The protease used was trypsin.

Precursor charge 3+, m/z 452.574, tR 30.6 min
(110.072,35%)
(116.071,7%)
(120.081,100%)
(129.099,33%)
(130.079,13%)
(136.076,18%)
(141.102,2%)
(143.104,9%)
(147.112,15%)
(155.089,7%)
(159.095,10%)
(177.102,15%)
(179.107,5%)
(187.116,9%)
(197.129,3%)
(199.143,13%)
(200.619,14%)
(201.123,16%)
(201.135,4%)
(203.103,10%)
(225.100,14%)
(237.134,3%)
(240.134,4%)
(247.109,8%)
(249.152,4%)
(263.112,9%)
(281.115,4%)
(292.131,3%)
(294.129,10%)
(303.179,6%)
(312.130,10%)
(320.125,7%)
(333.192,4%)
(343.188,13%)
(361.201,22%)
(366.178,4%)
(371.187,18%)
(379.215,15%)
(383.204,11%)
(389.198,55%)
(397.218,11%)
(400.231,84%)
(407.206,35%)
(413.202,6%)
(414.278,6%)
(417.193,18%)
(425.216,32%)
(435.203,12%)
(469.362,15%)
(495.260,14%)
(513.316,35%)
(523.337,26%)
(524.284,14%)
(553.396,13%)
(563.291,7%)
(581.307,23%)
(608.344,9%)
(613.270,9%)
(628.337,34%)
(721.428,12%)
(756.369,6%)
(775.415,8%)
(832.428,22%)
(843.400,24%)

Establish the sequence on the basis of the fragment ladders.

Since the precursor at m/z 452.574 has charge 3+, its neutral mass is 1354.700 Da.

From a start of water plus a proton (19.018), the y ions read from the C-terminal end:
y2 303.179: +284.161 = possibly Q + R
y3 400.231: +97.052 = P
y4 513.316: +113.085 = L/I
y5 628.337: +115.021 = D
y6 775.415: +147.078 = F
y7 832.428: +57.013 = G
How far from the last y ion to MH+? 523.28 = unidentified residues

b-ion series, N-terminus onward, starting at 1.007 (a proton):
b2 225.100: +224.093 = possibly H + S
b3 312.130: +87.030 = S
b4 425.216: +113.086 = L/I
b5 524.284: +99.068 = V
b6 581.307: +57.023 = G
b8 843.400: +262.093 = possibly D + F, or M + M

Together the steps give [224.093 Da]SLVGFDLP[284.161 Da], with each open stretch written as its mass. Any L could be I.

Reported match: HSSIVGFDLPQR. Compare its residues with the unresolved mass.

HS accounts for the 224.093 gap (calc. 224.091).
QR accounts for the 284.161 gap (calc. 284.160).
Whole peptide: calculated 1354.699 Da, measured 1354.700.

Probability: 0.99
Fragment ions:
ion	m/z
imm. H	110.072
imm. F	120.081
y3++	200.619
internal SI	201.123
b2	225.100
y2	303.179
b3	312.130
internal GFD	320.125
y3-NH3	383.204
a4	397.218
y3	400.231
b4-H2O	407.206
b8-H2O++	413.202
b4	425.216
y4	513.316
b5	524.284
b6-H2O	563.291
b6	581.307
y5	628.337
y6	775.415
y7	832.428
b8	843.400